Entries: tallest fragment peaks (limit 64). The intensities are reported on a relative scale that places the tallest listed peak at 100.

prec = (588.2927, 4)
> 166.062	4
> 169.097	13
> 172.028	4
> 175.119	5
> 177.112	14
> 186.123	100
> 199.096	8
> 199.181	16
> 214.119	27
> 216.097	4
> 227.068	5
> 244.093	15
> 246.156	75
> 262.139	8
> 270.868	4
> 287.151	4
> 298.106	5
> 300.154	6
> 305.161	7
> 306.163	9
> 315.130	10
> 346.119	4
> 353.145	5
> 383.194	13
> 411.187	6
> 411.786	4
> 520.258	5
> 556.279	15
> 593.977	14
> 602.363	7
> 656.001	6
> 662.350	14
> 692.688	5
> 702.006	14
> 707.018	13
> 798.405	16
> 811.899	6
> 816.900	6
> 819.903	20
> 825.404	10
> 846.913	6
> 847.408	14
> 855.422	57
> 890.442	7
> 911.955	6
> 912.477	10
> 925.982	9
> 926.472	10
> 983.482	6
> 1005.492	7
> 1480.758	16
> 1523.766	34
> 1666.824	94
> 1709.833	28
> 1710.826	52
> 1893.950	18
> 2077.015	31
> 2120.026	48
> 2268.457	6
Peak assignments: none made
Candidate: none found

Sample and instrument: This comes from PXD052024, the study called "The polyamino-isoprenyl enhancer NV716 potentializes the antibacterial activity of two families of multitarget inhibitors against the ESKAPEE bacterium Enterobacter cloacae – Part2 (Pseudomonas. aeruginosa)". The sample is from Pseudomonas aeruginosa BWHPSA046. Conditions of this sample: strain: PAO1; material: total cell lysate; extract: streptavidin enrichment of desthiobiotin-clicked proteins. The sample was digested using trypsin. The mass spectrometer used for acquisition was Q Exactive Plus. The peak lists were processed by MaxQuant, which moves fragments of known charge to their 1+ m/z.